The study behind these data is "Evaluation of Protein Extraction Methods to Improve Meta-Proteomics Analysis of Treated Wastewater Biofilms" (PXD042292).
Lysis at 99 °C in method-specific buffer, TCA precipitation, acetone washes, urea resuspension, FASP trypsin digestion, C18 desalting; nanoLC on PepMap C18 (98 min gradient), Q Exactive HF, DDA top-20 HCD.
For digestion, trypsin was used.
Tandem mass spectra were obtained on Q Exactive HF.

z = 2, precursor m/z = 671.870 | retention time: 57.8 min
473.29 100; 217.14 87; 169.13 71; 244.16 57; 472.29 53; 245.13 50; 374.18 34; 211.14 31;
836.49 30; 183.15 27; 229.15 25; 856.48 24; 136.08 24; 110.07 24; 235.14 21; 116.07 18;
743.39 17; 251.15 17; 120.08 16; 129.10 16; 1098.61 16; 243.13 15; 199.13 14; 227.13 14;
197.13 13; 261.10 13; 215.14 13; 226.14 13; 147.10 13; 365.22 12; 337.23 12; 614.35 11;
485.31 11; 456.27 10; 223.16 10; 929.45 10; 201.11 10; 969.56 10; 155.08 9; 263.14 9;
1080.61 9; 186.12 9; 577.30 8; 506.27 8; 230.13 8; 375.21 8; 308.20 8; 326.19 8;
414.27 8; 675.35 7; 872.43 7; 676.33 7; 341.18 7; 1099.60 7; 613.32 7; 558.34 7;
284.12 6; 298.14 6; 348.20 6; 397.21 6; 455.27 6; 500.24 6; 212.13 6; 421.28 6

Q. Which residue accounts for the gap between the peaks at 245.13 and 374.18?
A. With a residue mass of 129.04, glutamate (E) matches the gap of 129.05.

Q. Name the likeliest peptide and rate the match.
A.
1. LMEILEEAGLPK (99%)

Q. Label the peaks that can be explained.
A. a2 217.14, b2 245.13, b3 374.18, y4 414.27, y5 485.31, y6 614.35, y7 743.39, y8 856.48, b8 929.45, y9 969.56, y10-H2O 1080.61, y10 1098.61